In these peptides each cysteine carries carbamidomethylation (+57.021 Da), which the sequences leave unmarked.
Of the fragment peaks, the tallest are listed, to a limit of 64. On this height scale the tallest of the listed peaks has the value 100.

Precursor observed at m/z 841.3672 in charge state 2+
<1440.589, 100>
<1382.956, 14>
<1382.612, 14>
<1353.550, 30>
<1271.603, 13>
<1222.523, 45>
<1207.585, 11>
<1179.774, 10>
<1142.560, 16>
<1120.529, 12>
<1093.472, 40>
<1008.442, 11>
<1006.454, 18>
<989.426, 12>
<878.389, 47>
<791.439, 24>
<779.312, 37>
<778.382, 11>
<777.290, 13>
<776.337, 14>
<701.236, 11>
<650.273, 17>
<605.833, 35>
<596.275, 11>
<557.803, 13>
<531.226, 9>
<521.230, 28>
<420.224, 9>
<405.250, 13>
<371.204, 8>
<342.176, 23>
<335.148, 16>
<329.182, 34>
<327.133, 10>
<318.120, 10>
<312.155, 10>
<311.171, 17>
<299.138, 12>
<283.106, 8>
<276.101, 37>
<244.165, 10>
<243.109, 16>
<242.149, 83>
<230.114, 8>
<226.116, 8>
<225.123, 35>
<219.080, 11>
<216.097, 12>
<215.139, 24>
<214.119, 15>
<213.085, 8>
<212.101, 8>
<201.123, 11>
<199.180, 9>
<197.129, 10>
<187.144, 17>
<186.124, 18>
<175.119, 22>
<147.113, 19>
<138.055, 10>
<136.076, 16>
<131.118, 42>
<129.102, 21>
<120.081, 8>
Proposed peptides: {"LQSMESQVEEWCR": "99%"}
Modifications: only the fixed ones
Chemical formula: C69H108N20O25S2
Precursor mass error: -2.2 ppm
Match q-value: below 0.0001
From protein: Spectrin beta chain (Sptbn4, Q8VIE5)
Residues whose order the peaks leave open: L1-Q2
Peak labels:
175.119: y1
216.097: int. QS
219.080: int. SM
225.123: b2-NH3
242.149: b2
311.171: b3-H2O
312.155: b3-NH3
318.120: y2-NH3
329.182: b3
335.148: y2
521.230: y3
650.273: y4
779.312: y5
878.389: y6
989.426: y7-NH3
1006.454: y7
1093.472: y8
1222.523: y9
1353.550: y10
1440.589: y11

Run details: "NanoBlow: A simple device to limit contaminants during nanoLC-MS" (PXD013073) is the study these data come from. Sample organism: Mus musculus. Experimental condition: material: brain tryptic digest; dose: 100 ng peptide injected. enzyme=trypsin. Recorded with HCD fragmentation (instrument: Q Exactive).